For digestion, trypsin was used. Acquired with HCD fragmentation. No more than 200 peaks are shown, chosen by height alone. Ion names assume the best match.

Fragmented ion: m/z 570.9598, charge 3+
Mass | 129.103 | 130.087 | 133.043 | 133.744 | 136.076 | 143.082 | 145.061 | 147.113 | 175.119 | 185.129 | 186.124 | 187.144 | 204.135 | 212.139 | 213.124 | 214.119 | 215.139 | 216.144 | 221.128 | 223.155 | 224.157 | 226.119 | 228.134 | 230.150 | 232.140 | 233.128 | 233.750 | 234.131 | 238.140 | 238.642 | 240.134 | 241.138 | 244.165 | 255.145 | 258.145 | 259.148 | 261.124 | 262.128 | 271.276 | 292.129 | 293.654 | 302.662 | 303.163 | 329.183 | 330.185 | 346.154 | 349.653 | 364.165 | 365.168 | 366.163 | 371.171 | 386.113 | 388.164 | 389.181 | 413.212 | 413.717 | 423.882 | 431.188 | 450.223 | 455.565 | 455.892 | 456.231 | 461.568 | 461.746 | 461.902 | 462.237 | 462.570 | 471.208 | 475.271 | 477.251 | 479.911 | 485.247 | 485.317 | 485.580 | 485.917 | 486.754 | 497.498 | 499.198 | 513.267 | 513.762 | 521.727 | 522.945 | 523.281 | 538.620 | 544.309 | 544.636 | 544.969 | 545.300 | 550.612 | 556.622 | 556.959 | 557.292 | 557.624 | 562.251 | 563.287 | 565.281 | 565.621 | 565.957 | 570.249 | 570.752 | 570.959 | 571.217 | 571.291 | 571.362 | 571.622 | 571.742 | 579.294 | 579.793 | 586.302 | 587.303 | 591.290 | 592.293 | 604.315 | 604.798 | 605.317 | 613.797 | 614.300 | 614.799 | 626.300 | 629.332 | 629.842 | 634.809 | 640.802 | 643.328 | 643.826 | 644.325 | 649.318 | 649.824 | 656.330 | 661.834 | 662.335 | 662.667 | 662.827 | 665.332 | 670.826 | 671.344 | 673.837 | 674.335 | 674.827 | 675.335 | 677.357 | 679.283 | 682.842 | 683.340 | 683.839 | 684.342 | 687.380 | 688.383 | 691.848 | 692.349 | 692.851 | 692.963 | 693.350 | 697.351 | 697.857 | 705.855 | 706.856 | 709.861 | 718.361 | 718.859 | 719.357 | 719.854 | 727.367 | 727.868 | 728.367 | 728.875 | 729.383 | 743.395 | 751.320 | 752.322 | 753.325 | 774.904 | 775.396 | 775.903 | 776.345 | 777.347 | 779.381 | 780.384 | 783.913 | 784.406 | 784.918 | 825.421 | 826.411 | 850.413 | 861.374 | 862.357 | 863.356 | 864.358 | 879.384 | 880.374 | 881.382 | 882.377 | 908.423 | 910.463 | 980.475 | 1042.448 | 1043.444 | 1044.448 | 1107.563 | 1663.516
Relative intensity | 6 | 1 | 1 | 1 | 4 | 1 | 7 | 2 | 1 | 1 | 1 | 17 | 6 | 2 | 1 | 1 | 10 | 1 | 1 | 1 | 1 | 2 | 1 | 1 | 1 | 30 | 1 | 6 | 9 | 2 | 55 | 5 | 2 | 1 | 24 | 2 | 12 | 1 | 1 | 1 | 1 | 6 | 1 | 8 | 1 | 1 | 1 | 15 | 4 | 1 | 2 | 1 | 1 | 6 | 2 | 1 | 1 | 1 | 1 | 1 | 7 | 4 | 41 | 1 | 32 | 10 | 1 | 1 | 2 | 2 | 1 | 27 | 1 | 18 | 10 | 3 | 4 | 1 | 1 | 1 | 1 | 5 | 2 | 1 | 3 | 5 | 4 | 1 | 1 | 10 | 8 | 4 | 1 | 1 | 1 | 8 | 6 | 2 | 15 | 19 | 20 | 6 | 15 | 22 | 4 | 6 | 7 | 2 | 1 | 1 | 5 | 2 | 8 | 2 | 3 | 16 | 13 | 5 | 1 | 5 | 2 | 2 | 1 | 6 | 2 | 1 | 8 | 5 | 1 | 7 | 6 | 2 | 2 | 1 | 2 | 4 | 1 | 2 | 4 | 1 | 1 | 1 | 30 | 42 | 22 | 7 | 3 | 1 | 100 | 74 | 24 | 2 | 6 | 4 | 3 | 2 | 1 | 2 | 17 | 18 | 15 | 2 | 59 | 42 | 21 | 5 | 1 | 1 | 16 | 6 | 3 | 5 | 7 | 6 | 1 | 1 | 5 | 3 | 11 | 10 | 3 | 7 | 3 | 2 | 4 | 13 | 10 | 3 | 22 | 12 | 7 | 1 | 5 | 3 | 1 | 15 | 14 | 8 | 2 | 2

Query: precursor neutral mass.
First m/z − 1.00728, then × 3: 1709.858 Da.

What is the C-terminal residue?
That is arginine (R).

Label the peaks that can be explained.
145.061 is b1; 175.119 is y1; 185.129 is internal-IA; 226.119 is internal-PQ; 230.150 is a2; 232.140 is y2; 238.140 is y4^2+; 238.642 is y4^2+ iso1; 240.134 is b2-H2O; 241.138 is b2-H2O iso1; 258.145 is b2; 259.148 is b2 iso1; 293.654 is y5-H2O^2+; 302.662 is y5^2+; 303.163 is y5^2+ iso1; 329.183 is b3; 330.185 is b3 iso1; 461.568 is y12^3+; 461.902 is y12^3+ iso1; 462.237 is y12^3+ iso2; 462.570 is y12^3+ iso3; 475.271 is y4; 485.247 is y13^3+; 485.580 is y13^3+ iso1; 485.917 is y13^3+ iso2; 486.754 is y8^2+; 513.267 is y9-H2O^2+; 513.762 is y9-NH3^2+; 522.945 is y14^3+; 523.281 is y14^3+ iso1; 565.281 is precursor-NH3^3+; 565.621 is precursor-NH3^3+ iso1; 565.957 is precursor-NH3^3+ iso2; 570.959 is precursor^3+; 571.291 is precursor^3+ iso1; 571.622 is precursor^3+ iso2; 579.294 is y10^2+; 579.793 is y10^2+ iso1; 586.302 is y5-H2O; 587.303 is y5-H2O iso1; 604.315 is y5; 605.317 is y5 iso1; 634.809 is y11-NH3^2+; 643.328 is y11^2+; 643.826 is y11^2+ iso1; 644.325 is y11^2+ iso2; 682.842 is y12-H2O^2+; 683.340 is y12-NH3^2+; 683.839 is y12-NH3^2+ iso1; 684.342 is y12-NH3^2+ iso2; 691.848 is y12^2+; 692.349 is y12^2+ iso1; 692.851 is y12^2+ iso2; 693.350 is y12^2+ iso3; 718.361 is y13-H2O^2+; 718.859 is y13-NH3^2+; 719.357 is y13-NH3^2+ iso1; 719.854 is y13-NH3^2+ iso2; 727.367 is y13^2+; 727.868 is y13^2+ iso1; 728.367 is y13^2+ iso2; 728.875 is y13^2+ iso3; 774.904 is y14-H2O^2+; 775.396 is y14-NH3^2+; 775.903 is y14-NH3^2+ iso1; 783.913 is y14^2+; 1107.563 is b10

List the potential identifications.
[Carbamyl]-TIAPQNAPRDESRGR, probability 99%